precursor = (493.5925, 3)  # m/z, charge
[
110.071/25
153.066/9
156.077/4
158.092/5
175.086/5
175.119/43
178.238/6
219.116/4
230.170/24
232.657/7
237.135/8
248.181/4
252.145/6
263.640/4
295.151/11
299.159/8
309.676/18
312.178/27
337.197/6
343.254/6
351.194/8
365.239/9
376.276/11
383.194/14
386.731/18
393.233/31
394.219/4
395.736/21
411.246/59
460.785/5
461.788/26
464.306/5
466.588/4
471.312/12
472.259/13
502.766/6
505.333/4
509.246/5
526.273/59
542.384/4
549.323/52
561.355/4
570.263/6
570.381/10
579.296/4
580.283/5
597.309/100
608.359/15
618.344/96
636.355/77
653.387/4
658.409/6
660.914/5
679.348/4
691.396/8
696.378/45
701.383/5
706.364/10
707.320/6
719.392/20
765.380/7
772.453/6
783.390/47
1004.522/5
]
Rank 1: [TMT6plex]-YVGSM[Oxidation]VADVHR (99%)
Modified residues: a TMT 6/10/11-plex tag on the N-terminus and oxidation on M5
Elemental formula: C61[13C]4H104N17[15N]O19S
Error: +0.4 ppm
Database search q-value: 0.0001
Residues the ladder does not order: V2-G3
Identified fragments: 110.071: imm. H | 158.092: y1-17 | 175.119: y1 | 230.170: intact tag | 237.135: internal VH | 263.640: y4(2+) | 295.151: y2-17 | 299.159: y5(2+) | 312.178: y2 | 365.239: a1 | 393.233: b1 | 394.219: y3-17 | 411.246: y3 | 464.306: a2 | 472.259: precursor-64(3+) | 509.246: y4-17 | 526.273: y4 | 549.323: b3 | 579.296: y5-18 | 580.283: y5-17 | 597.309: y5 | 608.359: a4 | 618.344: b4-18 | 636.355: b4 | 679.348: y6-17 | 696.378: y6 | 719.392: b5-64 | 765.380: b5-18 | 783.390: b5 | 1004.522: b8-64

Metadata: organism=Felis catus. Sample details: material: kidney medulla. Cleavage enzyme: trypsin. What were the spectra measured on? Orbitrap Fusion Lumos.